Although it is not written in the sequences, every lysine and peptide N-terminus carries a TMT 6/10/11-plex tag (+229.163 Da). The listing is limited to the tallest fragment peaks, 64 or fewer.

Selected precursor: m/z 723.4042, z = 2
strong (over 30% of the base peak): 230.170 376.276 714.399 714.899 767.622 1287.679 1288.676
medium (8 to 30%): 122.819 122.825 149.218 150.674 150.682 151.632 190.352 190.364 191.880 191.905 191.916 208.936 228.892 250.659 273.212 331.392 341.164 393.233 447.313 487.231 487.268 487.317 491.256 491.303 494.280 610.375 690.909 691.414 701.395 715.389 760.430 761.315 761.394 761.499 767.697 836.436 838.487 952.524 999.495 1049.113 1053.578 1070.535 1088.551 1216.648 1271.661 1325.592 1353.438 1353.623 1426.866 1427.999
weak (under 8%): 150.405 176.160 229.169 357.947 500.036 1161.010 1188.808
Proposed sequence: YTNDLYAK, 99%
Mods: only the fixed ones | Monoisotopic mass: 1444.7968 Da | Precursor mass error: -2.0 ppm | Precursor neutral mass: 1444.794 Da | Order not fixed by the main ion series: D4-L5
Annotation:
376.28	y1
447.31	y2
610.38	y3
838.49	y5
952.52	y6
1053.58	y7
393.23	b1
494.28	b2
836.44	b5
999.50	b6
1070.54	b7
714.40	parent-H2O 2+
714.90	parent-NH3 2+
230.17	tag ion

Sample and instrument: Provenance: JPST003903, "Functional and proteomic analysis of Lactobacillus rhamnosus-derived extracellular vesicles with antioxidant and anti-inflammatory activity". The sample was sourced from Lacticaseibacillus rhamnosus. Vesicles lysed in 8 M urea, reduced with DTT, alkylated with iodoacetamide, trypsin digested, C18 desalted, TMT 6-plex labelled and pooled; nano-LC on PepMap C18 50 cm, 180 min gradient, Orbitrap Exploris 480. Sample conditions: strain: BS-Pro-8 (KCTC 15876BP); material: bacterial vesicles (extracellular vesicles and cell-derived vesicles, pooled); method: TMT 6-plex, nano-LC C18, Orbitrap Exploris 480; tmt channels: extracellular vesicles and cell-derived vesicles. Proteins were digested with trypsin. The fragmentation method was HCD.